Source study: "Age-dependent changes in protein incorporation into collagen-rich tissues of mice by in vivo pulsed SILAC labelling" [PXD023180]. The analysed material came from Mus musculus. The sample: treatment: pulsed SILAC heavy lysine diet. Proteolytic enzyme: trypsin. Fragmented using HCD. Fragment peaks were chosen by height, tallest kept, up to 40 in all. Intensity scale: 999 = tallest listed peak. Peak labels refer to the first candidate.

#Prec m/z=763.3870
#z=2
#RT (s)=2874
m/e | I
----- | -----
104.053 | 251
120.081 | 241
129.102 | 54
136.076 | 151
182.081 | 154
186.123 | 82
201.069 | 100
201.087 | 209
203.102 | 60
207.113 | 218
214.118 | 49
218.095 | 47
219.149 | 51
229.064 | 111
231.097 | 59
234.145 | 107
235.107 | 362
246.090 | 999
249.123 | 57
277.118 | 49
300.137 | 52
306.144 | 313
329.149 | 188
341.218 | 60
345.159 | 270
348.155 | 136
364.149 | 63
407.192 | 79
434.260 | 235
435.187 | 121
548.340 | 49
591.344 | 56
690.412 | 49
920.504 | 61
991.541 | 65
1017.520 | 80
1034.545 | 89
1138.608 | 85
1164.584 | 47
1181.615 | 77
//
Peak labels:
246.090  b2
345.159  b3
104.053  imm M
120.081  imm F
434.260  y4
229.064  b2-NH3
234.145  y2
1034.545  y9
186.123  internal NV-CO
1017.520  y9-NH3
1181.615  y10
920.504  y8
203.102  internal TE-CO
231.097  internal TE
591.344  y5
129.102  y1-H2O
214.118  internal NV
690.412  y6
218.095  a2
1164.584  y10-NH3
Putative peptide: MNVFNTEVR(+0.98)SLSK (prob. 90%)
Modified residues: citrullination on R9 | Molecular formula: C65H108N18O22S | Calculated monoisotopic mass: 1524.7606 Da | Intensity explained: 54% | Bond coverage: 8 of 12 | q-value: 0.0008 | Protein: Sarcoplasmic/endoplasmic reticulum calcium ATPase 1 (Atp2a1, Q8R429) | Location: 452-464 | Protein's organism: Mus musculus